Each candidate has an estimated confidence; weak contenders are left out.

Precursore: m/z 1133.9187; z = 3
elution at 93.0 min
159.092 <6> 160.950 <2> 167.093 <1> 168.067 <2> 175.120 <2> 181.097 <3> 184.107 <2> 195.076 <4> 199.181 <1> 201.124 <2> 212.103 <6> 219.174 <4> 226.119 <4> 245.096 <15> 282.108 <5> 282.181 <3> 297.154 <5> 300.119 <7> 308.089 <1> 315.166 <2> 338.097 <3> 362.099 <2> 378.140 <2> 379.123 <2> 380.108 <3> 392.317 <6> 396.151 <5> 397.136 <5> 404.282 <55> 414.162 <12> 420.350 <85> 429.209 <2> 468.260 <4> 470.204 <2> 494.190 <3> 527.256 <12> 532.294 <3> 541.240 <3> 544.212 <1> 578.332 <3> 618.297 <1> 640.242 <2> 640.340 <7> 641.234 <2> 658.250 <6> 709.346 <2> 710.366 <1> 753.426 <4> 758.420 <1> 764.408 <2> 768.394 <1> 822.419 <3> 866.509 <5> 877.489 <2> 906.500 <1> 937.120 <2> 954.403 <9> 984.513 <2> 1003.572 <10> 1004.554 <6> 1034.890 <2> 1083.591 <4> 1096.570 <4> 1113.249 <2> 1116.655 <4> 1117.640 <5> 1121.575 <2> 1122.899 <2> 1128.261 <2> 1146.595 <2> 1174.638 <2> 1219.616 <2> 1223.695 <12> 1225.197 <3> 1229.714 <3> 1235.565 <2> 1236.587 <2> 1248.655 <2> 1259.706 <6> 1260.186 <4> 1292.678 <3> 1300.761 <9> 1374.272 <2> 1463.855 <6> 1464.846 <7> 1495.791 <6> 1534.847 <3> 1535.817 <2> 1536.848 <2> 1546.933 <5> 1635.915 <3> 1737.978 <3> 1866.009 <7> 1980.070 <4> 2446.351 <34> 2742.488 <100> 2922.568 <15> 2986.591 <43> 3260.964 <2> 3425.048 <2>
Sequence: NPSDPM[Oxidation]PQAPALWIETTAYALLHLLLH[Carbamidomethyl]EGK
Confidence: moderate, 65%
Other candidates: NPSDP[Oxidation]MPQAPALWIETTAYALLHLLLH[Carbamidomethyl]EGK (very weak, 25%)
Localization is not certain.
Measured neutral mass: 3398.734 Da
Fragment assignments, taking the likeliest candidate:
  167.09 y3²⁺
  527.26 y4
  640.34 y5
  753.43 y6
  866.51 y7
  1003.57 y8
  1116.66 y9
  1300.76 y11
  1463.86 y12
  1635.92 y14
  1866.01 y16
  2446.35 y21
  1223.70 y21²⁺
  2742.49 y24
  2986.59 y26
  212.10 b2
  414.16 b4
  658.25 b6
  954.40 b9
  1235.57 b12
  315.17 y3-H2O
  195.08 b2-NH3
  282.11 b3-NH3
  396.15 b4-H2O
  397.14 b4-NH3
  494.19 b5-NH3
  640.24 b6-H2O
  641.23 b6-NH3
  184.11 a2
  1128.26 p-NH3³⁺
  226.12 int PQ
  245.10 int PM[Oxidation]
  282.18 int PAL
  297.15 int PQA
  300.12 int PSD
  468.26 int PALW
  470.20 int PM[Oxidation]PQ
  541.24 int PM[Oxidation]PQA
  578.33 int PQAPAL
  159.09 immonium W
  1464.85 y12+i

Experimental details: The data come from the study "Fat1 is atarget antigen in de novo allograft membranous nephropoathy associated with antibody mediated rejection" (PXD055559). The biological source of the sample is Homo sapiens. The sample: material: kidney allograft glomeruli (laser-microdissected, FFPE). Protease used: trypsin. Acquisition instrument: Q Exactive.